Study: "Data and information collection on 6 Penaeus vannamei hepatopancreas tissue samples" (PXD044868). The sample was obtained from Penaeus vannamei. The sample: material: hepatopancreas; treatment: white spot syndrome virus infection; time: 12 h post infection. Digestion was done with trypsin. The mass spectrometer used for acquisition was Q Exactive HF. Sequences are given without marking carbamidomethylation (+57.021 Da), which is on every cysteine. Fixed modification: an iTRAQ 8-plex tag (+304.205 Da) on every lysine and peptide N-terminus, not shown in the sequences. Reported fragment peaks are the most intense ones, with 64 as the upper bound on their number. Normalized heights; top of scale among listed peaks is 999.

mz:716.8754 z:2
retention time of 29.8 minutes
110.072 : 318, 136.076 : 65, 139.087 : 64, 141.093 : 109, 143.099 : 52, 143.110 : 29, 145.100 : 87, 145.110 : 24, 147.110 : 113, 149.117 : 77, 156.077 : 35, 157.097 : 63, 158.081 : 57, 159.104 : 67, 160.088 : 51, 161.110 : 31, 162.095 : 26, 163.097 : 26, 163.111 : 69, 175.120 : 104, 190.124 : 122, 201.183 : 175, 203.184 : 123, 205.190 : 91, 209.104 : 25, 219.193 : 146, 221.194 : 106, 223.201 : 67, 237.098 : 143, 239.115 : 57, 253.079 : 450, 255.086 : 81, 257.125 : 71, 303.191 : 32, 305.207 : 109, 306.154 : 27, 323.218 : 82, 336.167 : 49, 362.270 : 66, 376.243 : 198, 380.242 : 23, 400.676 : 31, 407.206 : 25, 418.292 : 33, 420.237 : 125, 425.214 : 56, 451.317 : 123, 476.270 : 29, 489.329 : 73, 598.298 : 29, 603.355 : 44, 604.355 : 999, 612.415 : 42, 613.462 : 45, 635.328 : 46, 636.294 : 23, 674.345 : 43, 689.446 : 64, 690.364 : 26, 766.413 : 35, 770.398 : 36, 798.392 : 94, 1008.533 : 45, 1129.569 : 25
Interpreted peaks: y2+ 257.125; y4+ 425.214; b1+ 420.237; b4+ 635.328; b5+ 798.392; b7+ 1008.533; y2-H2O+ 239.115; y4-H2O+ 407.206; a5+ 770.398; imm. H 110.072; imm. Y 136.076
ID: DASGYPLPAHT (60%); alternatively something unlisted (40%)
Neutral mass: 1431.736 Da